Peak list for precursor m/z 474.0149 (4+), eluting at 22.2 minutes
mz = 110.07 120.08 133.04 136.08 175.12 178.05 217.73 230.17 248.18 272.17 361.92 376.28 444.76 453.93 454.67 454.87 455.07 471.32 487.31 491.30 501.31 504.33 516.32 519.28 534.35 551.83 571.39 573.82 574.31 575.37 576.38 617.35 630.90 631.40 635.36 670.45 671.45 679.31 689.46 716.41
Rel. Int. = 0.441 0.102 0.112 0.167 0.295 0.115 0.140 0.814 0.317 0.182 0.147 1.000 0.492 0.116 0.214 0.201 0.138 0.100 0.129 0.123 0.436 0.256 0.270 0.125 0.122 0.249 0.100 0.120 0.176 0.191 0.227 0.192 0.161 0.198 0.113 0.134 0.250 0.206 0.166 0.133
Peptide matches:
* [+229.1629]-K[+229.1629]EGDLPC[+57.0215]GSDK[+229.1629] (very strong)
Modified residues: a TMT 6/10/11-plex tag on the N-terminus, a TMT 6/10/11-plex tag on K1, carbamidomethylation on C7 and a TMT 6/10/11-plex tag on K11
Molecular formula: C72[13C]12H140N17[15N]3O26S
Theoretical neutral mass: 1892.0282 Da
Error: +1.2 ppm
Cleavages seen: 5 of 10
Neutral mass: 1892.030 Da
Order not shown by the fragments: K1-D4, P6-C7, G8-S9
Fragment assignments:
133.04	imm(C(cam))
230.17	whole tag
376.28	y1+
444.76	b4++
491.30	y2+
501.31	b5++
617.35	y4-H2O+
635.36	y4+

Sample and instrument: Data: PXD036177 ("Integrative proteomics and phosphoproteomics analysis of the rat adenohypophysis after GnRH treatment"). The sample was sourced from Rattus norvegicus. Sample details: material: adenohypophysis; multiplexed conditions: negative control and GnRH (gonadorelin) treated. Digestion was done with trypsin. The fragmentation method was HCD, and the measurements were made on Q Exactive HF.